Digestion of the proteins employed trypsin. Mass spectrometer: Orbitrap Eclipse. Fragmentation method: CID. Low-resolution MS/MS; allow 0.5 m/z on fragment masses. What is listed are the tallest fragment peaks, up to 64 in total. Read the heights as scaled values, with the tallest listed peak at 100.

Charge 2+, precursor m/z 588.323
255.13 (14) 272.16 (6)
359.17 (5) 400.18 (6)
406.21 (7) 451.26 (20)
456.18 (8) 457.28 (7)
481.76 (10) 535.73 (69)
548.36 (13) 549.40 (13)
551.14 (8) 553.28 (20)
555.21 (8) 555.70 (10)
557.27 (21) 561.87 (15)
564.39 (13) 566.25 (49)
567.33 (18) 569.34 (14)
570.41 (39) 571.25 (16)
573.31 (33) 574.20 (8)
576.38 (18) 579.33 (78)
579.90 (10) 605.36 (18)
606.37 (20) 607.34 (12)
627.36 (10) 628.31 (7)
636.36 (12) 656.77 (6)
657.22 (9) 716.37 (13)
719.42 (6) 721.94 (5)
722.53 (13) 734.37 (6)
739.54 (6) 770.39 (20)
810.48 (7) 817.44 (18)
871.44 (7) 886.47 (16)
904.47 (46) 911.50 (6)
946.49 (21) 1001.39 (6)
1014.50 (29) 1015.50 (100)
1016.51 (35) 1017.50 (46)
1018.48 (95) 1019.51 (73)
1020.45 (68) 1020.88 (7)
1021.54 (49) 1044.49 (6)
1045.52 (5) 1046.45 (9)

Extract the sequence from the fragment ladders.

Precursor neutral mass is 1174.631 Da (m/z 588.323, charge state 2+).

y series, reading in from the C-terminus, initial value water plus a proton (19.018):
y2 272.16: +253.14 = a gap that fits P + R (order open)
y3 359.17: +87.01 = S
y? 770.39: +411.22 = a gap (residues unknown)
Delta mass, final y ion to intact peptide (MH+): 405.25 = T with the terminal +304.21

Take a proton (1.007) as the start and read the b series from the N-terminus:
b1 406.21: +405.20 = T with the terminal +304.21
b2 569.34: +163.13 = Y
b3 716.37: +147.03 = F
b4 817.44: +101.07 = T
b5 904.47: +87.03 = S
b6 1001.39: +96.92 = P
MH+ - H2O - last b ion: 156.24 = R

This spectrum was matched to [TMTpro]-TYFTSPR, which has a computed mass of 1174.631 Da.

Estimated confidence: firm
Explained peaks:
- y2-17, 255.13
- y2, 272.16
- y3, 359.17
- b1, 406.21
- b2, 569.34
- parent-18^2, 579.33
- b3, 716.37
- y6, 770.39
- b4, 817.44
- b5-18, 886.47
- b5, 904.47
- b6, 1001.39